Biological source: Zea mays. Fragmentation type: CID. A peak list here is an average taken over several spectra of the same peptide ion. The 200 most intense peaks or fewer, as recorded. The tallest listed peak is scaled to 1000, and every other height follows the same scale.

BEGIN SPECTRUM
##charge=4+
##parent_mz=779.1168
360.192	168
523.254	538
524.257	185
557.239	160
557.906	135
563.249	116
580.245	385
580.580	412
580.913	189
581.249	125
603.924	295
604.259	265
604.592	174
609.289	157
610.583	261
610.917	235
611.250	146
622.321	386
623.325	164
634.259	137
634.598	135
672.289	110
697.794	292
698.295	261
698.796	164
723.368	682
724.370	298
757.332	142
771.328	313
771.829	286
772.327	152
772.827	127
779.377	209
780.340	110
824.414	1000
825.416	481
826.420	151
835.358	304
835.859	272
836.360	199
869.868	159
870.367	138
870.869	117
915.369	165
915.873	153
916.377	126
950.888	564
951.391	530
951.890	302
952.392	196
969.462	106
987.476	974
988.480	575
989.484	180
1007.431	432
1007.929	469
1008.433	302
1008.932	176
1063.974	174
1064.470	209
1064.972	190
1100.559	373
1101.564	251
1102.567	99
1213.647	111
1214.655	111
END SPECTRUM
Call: HDDKLPENVEC(+57.02)GFQC(+57.02)ALLYTTVYGQR
Confidence: almost certain
Other possibilities: none found
PTMs: carbamidomethylation on C11 and carbamidomethylation on C15; Elemental formula: C135H205N37O44S2; Intensity explained: 82%; Cleavages seen: 13 of 25; Order not shown by the fragments: H1-L5, P6-G12, G24-R26
Assignments: 360.192 -> y3+ | 523.254 -> y4+ | 524.257 -> y4+ M+1 | 557.239 -> b14+++ | 609.289 -> b5+ | 610.583 -> b15+++ | 610.917 -> b15+++ M+1 | 611.250 -> b15+++ M+2 | 622.321 -> y5+ | 623.325 -> y5+ M+1 | 634.259 -> b16+++ | 634.598 -> b16+++ M+1 | 697.794 -> b12++ | 698.295 -> b12++ M+1 | 698.796 -> b12++ M+2 | 723.368 -> y6+ | 724.370 -> y6+ M+1 | 771.328 -> b13++ | 771.829 -> b13++ M+1 | 772.327 -> b13++ M+2 | 772.827 -> b13++ M+3 | 824.414 -> y7+ | 825.416 -> y7+ M+1 | 826.420 -> y7+ M+2 | 835.358 -> b14++ | 835.859 -> b14++ M+1 | 836.360 -> b14++ M+2 | 915.369 -> b15++ | 915.873 -> b15++ M+1 | 916.377 -> b15++ M+2 | 950.888 -> b16++ | 951.391 -> b16++ M+1 | 951.890 -> b16++ M+2 | 952.392 -> b16++ M+3 | 969.462 -> y8-H2O+ | 987.476 -> y8+ | 988.480 -> y8+ M+1 | 989.484 -> y8+ M+2 | 1007.431 -> b17++ | 1007.929 -> b17++ M+1 | 1008.433 -> b17++ M+2 | 1008.932 -> b17++ M+3 | 1063.974 -> b18++ | 1064.470 -> b18++ M+1 | 1064.972 -> b18++ M+2 | 1100.559 -> y9+ | 1101.564 -> y9+ M+1 | 1102.567 -> y9+ M+2 | 1213.647 -> y10+ | 1214.655 -> y10+ M+1